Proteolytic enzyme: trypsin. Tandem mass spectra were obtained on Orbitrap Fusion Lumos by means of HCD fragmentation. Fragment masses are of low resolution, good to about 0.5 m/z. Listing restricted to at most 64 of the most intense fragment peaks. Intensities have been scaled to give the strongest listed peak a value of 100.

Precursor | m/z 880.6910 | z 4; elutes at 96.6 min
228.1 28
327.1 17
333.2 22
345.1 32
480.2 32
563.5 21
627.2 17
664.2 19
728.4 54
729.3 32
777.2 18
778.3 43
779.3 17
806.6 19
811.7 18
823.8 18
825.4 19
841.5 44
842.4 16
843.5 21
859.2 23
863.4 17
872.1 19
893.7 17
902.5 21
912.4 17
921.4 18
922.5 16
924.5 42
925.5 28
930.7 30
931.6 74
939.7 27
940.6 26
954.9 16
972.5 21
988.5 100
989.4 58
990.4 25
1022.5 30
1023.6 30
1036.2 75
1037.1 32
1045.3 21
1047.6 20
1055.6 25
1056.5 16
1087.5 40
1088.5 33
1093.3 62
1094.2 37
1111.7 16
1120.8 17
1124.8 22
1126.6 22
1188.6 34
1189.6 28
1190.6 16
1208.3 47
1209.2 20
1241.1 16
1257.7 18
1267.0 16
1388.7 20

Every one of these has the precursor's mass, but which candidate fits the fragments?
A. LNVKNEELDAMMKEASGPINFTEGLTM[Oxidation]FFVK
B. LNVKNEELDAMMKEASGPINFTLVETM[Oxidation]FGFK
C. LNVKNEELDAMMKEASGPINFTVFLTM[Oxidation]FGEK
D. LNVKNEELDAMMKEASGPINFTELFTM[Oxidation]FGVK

Best fit: C
Ion types: b and y; matched: 22 for A, 22 for B, 29 for C and 22 for D.

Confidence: 0.90
Labelled peaks: 228.1 = b2, 327.1 = b3, 333.2 = y3, 480.2 = y4, 627.2 = y5, 728.4 = y6, 729.3 = y6 M+1, 778.3 = b21+++, 811.7 = b22+++, 823.8 = b14++, 841.5 = y7, 842.4 = y7 M+1, 859.2 = y15++ or b15++, 902.5 = b16++ or y16++, 988.5 = y8, 989.4 = y8 M+1, 1022.5 = y27+++, 1036.2 = b19++, 1055.6 = b9, 1056.5 = b9 M+1, 1087.5 = y9, 1088.5 = y9 M+1, 1093.3 = b20++, 1126.6 = b10, 1188.6 = y10, 1189.6 = y10 M+1, 1257.7 = b23-H2O++ or b11, 1267.0 = b23++, 1388.7 = b12